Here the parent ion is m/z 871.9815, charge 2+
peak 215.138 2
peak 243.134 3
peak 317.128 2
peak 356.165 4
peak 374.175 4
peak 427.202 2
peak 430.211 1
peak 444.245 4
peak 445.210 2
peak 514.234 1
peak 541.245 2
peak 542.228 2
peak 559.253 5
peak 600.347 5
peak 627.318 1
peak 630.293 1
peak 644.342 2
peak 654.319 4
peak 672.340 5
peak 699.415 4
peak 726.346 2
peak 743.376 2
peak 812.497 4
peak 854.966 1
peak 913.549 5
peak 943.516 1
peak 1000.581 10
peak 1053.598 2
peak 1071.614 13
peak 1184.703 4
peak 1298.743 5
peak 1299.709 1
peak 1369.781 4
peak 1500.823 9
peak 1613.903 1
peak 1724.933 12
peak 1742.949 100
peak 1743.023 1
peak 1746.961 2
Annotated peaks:
444.25,y4
600.35,y5
699.42,y6
812.50,y7
913.55,y8
1000.58,y9
1071.61,y10
1184.70,y11
1298.74,y12
1369.78,y13
1500.82,y14
1613.90,y15
243.13,b2
374.18,b3
445.21,b4
559.25,b5
672.34,b6
743.38,b7
1299.71,b12
1053.60,y10-H2O
356.17,b3-H2O
427.20,b4-H2O
541.25,b5-H2O
542.23,b5-NH3
726.35,b7-NH3
215.14,a2
644.34,a6
1742.95,prec
317.13,internal MAN
430.21,internal IMAN
Candidates, best first: {"EIMANLASTIVRPEAK": "99%"}
Modified residues: none | Elemental formula: C75H131N21O24S | Precursor mass error: +5.0 ppm | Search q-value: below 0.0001 | From protein: DUF4136 domain-containing protein (CCNA_00124, A0A0H3C597) | Residues whose order the peaks leave open: P13-K16

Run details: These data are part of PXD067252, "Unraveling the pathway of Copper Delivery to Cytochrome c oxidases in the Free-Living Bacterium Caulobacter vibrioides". Source species: Caulobacter vibrioides NA1000. Recorded for this sample: strain: NA1000; material: whole cells. Digested with trypsin. MS instrument: timsTOF Pro.